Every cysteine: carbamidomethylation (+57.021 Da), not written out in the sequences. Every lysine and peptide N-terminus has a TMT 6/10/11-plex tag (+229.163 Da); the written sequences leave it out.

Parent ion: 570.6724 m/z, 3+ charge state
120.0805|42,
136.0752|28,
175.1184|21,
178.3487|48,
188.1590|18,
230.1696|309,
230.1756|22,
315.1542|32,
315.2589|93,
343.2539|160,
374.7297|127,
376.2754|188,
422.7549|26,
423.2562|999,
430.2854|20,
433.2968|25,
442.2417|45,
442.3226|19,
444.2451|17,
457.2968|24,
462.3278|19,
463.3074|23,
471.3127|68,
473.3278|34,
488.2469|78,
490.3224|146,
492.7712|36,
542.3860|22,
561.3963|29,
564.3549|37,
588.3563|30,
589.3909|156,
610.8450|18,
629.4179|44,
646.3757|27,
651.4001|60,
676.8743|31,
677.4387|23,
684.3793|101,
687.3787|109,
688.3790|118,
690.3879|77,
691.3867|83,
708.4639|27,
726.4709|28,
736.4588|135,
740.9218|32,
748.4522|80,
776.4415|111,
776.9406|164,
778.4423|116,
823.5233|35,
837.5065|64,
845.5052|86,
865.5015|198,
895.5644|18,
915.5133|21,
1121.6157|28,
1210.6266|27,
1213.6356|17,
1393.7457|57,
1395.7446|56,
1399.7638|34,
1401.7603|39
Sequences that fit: unidentified
Neutral mass: 1708.995 Da

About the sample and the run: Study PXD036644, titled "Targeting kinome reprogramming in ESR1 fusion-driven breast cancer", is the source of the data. Species in the dataset: Homo sapiens and Mus musculus. The sample: material: patient-derived xenograft tumor; clinical group: ER-positive breast cancer; fraction: 04. Enzyme used for proteolysis: trypsin. The peptide ions were fragmented by HCD; the mass spectrometer was LTQ Orbitrap.